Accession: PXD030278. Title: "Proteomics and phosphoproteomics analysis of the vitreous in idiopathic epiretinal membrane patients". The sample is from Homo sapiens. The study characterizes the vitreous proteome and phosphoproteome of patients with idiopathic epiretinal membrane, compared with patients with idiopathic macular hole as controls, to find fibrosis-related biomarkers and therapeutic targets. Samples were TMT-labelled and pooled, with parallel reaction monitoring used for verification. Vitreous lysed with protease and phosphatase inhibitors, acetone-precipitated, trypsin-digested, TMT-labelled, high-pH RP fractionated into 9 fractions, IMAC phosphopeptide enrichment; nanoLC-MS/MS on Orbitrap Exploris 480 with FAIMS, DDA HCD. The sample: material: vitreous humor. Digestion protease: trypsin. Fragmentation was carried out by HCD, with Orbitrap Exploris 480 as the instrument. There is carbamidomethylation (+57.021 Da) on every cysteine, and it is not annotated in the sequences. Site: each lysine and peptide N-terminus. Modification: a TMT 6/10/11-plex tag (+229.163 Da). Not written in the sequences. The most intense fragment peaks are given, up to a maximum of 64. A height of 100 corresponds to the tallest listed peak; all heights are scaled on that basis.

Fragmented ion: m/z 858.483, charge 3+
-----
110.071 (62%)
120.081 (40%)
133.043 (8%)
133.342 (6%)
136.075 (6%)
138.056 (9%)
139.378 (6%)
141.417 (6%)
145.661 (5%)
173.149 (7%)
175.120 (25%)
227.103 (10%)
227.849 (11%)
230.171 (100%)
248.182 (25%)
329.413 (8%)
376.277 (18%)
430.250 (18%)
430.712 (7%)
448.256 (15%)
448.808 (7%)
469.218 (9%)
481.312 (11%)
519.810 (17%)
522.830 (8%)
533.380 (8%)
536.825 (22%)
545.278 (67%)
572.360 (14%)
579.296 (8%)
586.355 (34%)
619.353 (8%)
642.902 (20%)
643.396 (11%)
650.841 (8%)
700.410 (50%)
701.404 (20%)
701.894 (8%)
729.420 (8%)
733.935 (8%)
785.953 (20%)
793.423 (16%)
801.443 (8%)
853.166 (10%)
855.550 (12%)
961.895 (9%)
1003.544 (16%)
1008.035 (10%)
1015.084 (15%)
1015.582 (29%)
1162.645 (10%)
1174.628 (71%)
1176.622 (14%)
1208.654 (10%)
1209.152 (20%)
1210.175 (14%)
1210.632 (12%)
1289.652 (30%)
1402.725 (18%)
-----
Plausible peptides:
#1 AEN[Deamidated]GKLVIN[Deamidated]GNPITIFQER	confident, 99%
PTMs: deamidation on N3 and deamidation on N9 | Monoisotopic mass: 2572.4266 Da | Taxon: Homo sapiens | Measured neutral mass: 2572.427 Da | Residues the ladder does not order: A1-E2, G4-L6, G10-N11, P12-I13, T14-I15, F16-E18
Fragment annotation: imm. F at 120.081 | y1 at 175.120 | whole tag at 230.171 | b2 at 430.250 | b6++ at 536.825 | b3 at 545.278 | y4 at 579.296 | b7++ at 586.355 | b8++ at 642.902 | int(N[Deamidated]GKL) at 643.396 | b9++ at 700.410 | b11++ at 785.953 | y6 at 793.423 | y8 at 1003.544 | y16++ at 1015.084 | y16++ iso1 at 1015.582 | y10 at 1174.628 | y11 at 1289.652 | y12 at 1402.725